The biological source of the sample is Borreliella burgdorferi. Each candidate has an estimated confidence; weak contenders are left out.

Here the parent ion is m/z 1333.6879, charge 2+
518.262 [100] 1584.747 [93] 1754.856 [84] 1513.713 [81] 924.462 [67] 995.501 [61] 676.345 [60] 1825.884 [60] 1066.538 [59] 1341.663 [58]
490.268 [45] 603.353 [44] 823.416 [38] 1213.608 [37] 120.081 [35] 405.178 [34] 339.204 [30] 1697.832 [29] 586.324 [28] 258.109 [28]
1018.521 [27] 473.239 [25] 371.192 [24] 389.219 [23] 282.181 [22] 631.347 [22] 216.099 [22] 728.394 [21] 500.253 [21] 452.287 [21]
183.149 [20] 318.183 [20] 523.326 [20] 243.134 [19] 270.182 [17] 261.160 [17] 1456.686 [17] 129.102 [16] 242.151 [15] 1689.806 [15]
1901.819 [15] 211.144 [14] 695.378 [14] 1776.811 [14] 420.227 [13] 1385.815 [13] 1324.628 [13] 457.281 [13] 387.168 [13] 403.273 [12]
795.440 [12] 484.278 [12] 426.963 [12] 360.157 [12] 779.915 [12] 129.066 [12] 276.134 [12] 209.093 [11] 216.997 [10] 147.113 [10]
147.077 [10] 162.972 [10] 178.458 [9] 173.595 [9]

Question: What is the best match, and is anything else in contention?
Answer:
1) LFGAEIPIAGIAGDQFAATFGQAC(cam)LK (high, 99%)

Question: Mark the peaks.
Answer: 120.081 (imm. F), 129.066 (internal-GA), 129.102 (y1-H2O), 147.113 (y1), 183.149 (internal-IP-CO), 211.144 (internal-IP), 242.151 (internal-IAG), 243.134 (internal-EI), 258.109 (internal-GAE), 261.160 (b2), 276.134 (internal-QF), 282.181 (internal-PIA), 318.183 (b3), 339.204 (internal-PIAG), 371.192 (internal-GAEI), 389.219 (b4), 405.178 (internal-FGAE), 420.227 (y3), 452.287 (internal-PIAGI), 490.268 (a5), 500.253 (b5-H2O), 518.262 (b5), 523.326 (internal-PIAGIA), 603.353 (a6), 631.347 (b6), 676.345 (y6), 728.394 (b7), 823.416 (y7), 924.462 (y8), 995.501 (y9), 1018.521 (y20^2), 1066.538 (y10), 1213.608 (y11), 1341.663 (y12), 1456.686 (y13), 1513.713 (y14), 1584.747 (y15), 1697.832 (y16), 1754.856 (y17), 1825.884 (y18)

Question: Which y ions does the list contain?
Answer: y1, y3, y6, y7, y8, y9, y10, y11, y12, y13, y14, y15, y16, y17, y18 and y20.